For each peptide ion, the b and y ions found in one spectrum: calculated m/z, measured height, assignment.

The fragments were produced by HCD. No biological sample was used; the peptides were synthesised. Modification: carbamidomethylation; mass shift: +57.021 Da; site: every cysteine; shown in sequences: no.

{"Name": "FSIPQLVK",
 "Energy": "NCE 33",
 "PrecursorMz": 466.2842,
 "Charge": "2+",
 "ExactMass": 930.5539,
 "mass": [147.11, 235.11, 244.17, 246.18, 292.69, 349.23, 359.27, 487.32, 584.38, 697.46, 784.49],
 "abundance": [18, 20, 2, 4, 4, 2, 9, 6, 100, 20, 21],
 "ann": ["y1", "b2", "y4^2+", "y2", "y5^2+", "y6^2+", "y3", "y4", "y5", "y6", "y7"]}

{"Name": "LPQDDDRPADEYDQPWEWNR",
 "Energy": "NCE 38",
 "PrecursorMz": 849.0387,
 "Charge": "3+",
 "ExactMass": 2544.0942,
 "mass": [175.12, 211.14, 289.16, 444.21, 475.24, 604.28, 790.36, 887.42, 931.42, 937.44, 988.93, 1015.47, 1046.44, 1103.96, 1123.50, 1130.50, 1167.99, 1216.51, 1293.56, 1422.61],
 "abundance": [20, 9, 8, 14, 31, 24, 36, 100, 16, 3, 17, 36, 8, 11, 3, 12, 9, 12, 3, 9],
 "ann": ["y1", "b2", "y2", "y6^2+", "y3", "y4", "y5", "y6", "y14^2+", "b8", "y15^2+", "y7", "y16^2+", "y17^2+", "b10", "y8", "y18^2+", "y19^2+", "y9", "y10"]}

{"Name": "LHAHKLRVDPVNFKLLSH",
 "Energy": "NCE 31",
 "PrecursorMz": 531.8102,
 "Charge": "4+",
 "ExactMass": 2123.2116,
 "mass": [156.08, 235.14, 243.11, 251.15, 299.19, 322.19, 356.19, 357.55, 372.72, 389.90, 429.75, 469.28, 479.28, 527.81, 535.81, 584.34, 601.68, 625.36, 633.88, 634.85, 690.90, 744.44, 764.43, 833.49, 856.53, 858.48, 1054.60],
 "abundance": [100, 1, 11, 21, 1, 5, 4, 3, 2, 2, 2, 10, 7, 7, 10, 5, 4, 9, 5, 3, 7, 2, 2, 3, 4, 3, 2],
 "ann": ["y1", "y4^2+", "y2", "b2", "y5^2+", "b3", "y3", "b9^3+", "y6^2+", "b10^3+", "y7^2+", "y4", "y8^2+", "y9^2+", "b9^2+", "b10^2+", "y15^3+", "y16^3+", "b11^2+", "y11^2+", "b12^2+", "y6", "b13^2+", "y14^2+", "b7", "y7", "y9"]}

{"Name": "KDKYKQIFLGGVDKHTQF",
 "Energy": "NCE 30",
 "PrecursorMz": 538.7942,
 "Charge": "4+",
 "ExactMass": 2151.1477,
 "mass": [166.09, 244.13, 294.14, 330.68, 332.19, 388.19, 395.19, 396.22, 437.72, 452.77, 466.24, 494.75, 497.26, 498.28, 526.30, 535.29, 539.96, 551.29, 582.84, 586.66, 594.32, 611.35, 620.34, 624.82, 637.02, 639.86, 660.35, 663.03, 675.36, 681.36, 689.40, 745.39, 746.91, 775.37, 791.44, 809.44, 904.53, 931.46, 988.48, 1101.57],
 "abundance": [100, 14, 16, 16, 12, 10, 8, 27, 4, 37, 6, 31, 2, 12, 47, 59, 2, 35, 31, 8, 6, 14, 31, 31, 6, 39, 10, 14, 20, 18, 8, 4, 8, 22, 4, 2, 4, 4, 12, 2],
 "ann": ["y1", "b2", "y2", "y5^2+", "b5^2+", "y6^2+", "y3", "b6^2+", "y7^2+", "b7^2+", "y8^2+", "y9^2+", "y13^3+", "b13^3+", "b8^2+", "b4", "y14^3+", "y10^2+", "b9^2+", "b15^3+", "y15^3+", "b10^2+", "b16^3+", "y11^2+", "y16^3+", "b11^2+", "y5", "b17^3+", "y17^3+", "y12^2+", "b12^2+", "y13^2+", "b13^2+", "y6", "b6", "y14^2+", "b7", "y8", "y9", "y10"]}

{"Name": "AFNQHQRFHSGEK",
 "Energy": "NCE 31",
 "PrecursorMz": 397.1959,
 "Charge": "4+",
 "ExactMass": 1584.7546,
 "mass": [147.11, 219.11, 276.16, 279.14, 330.17, 333.18, 375.86, 420.21, 430.72, 456.56, 494.75, 505.58, 557.27, 563.28, 627.31, 684.33, 704.34, 988.50],
 "abundance": [46, 15, 6, 3, 3, 19, 16, 42, 13, 60, 61, 44, 14, 100, 34, 50, 6, 8],
 "ann": ["y1", "b2", "y2", "y5^2+", "y8^3+", "y3", "y9^3+", "y4", "y7^2+", "y11^3+", "y8^2+", "y12^3+", "y5", "y9^2+", "y10^2+", "y11^2+", "y6", "y8"]}

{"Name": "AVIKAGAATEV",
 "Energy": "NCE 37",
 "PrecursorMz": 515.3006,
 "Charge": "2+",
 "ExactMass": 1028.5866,
 "mass": [118.09, 171.11, 247.13, 284.20, 341.72, 348.18, 392.24, 412.29, 483.33, 540.35, 611.39, 618.31, 682.42, 746.40, 783.47, 859.49, 912.51],
 "abundance": [98, 100, 12, 19, 2, 7, 2, 9, 24, 17, 33, 2, 29, 21, 14, 22, 7],
 "ann": ["y1", "b2", "y2", "b3", "b8^2+", "y3", "b9^2+", "b4", "b5", "b6", "b7", "y7", "b8", "y8", "b9", "y9", "b10"]}

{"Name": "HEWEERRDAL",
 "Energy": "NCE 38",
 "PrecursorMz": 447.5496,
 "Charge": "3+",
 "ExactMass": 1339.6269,
 "mass": [132.10, 203.14, 267.11, 315.69, 380.21, 434.19, 444.73, 453.19, 474.27, 537.77, 569.75, 582.23, 602.29, 888.45],
 "abundance": [45, 8, 100, 35, 45, 3, 11, 21, 14, 64, 3, 15, 95, 4],
 "ann": ["y1", "y2", "b2", "y5^2+", "y6^2+", "b6^2+", "y7^2+", "b3", "y4", "y8^2+", "b8^2+", "b4", "y9^2+", "y7"]}